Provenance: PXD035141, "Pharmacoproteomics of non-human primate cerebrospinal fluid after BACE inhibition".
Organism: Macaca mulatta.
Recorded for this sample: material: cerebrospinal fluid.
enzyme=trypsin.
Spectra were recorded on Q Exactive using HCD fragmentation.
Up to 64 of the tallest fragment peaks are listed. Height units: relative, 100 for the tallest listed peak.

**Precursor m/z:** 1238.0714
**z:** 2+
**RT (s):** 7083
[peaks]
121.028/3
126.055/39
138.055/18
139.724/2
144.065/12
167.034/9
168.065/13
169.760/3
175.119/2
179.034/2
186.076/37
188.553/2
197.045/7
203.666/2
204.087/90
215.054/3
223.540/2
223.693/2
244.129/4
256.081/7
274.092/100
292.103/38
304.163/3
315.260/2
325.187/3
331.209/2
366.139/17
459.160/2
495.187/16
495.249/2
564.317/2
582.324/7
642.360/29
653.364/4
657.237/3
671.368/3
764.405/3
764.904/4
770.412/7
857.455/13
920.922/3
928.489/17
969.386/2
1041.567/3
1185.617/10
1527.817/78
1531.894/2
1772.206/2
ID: AATVGSLASQPLQER plus O-linked sugar of composition HexNAc1Hex1NeuAc2 (+947.323 Da), site not determined (confidence 0.90)
Measured neutral mass: 2474.128 Da
Assigned peaks: 138.055 (HexNAc fragment), 144.065 (HexNAc fragment), 168.065 (HexNAc-2H2O), 175.119 (y1), 186.076 (HexNAc-H2O), 204.087 (HexNAc), 244.129 (b3), 274.092 (NeuAc-H2O), 292.103 (NeuAc), 304.163 (y2), 325.187 (b4-H2O), 366.139 (HexHexNAc), 582.324 (b7-H2O), 642.360 (y5), 653.364 (b8-H2O), 657.237 (HexHexNAcNeuAc), 671.368 (b8), 764.405 (Y0^2+), 764.904 (Y0^2+ iso1), 770.412 (y6), 857.455 (y7), 928.489 (y8), 1041.567 (y9), 1185.617 (y11), 1527.817 (Y0)